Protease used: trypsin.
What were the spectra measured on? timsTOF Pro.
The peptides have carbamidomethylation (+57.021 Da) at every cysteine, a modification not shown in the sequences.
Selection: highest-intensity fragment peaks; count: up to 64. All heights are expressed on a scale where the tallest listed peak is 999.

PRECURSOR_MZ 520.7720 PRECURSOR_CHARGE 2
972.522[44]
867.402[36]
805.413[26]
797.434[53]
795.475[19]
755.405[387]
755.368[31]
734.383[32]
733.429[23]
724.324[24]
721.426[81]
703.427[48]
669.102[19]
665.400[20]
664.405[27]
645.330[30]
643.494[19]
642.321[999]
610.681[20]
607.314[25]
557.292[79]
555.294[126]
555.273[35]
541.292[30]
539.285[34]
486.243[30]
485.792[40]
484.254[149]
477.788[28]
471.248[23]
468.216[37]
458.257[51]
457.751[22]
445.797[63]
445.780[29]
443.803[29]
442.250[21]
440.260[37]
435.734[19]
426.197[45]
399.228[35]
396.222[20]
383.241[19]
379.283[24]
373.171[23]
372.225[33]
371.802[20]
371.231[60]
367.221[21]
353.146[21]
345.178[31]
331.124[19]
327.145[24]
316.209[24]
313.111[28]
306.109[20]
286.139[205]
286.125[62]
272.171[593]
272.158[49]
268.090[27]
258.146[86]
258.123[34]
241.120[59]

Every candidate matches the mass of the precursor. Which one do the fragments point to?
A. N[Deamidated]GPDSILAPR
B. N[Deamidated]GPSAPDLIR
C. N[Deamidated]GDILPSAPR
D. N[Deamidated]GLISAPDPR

Option D.

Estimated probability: 0.95
Matched peaks: y2 +PR at 272.171 | y4 +PD at 484.254 | y5 +A at 555.294 | y6 +S at 642.321 | y7 +I at 755.405 | b3 +N[Deamidated]GL at 286.139 | b4 +I at 399.228 | b6 +SA at 557.292 | b6-H2O at 539.285 | a3 at 258.146 | a4 at 371.231 | int. ISA at 272.158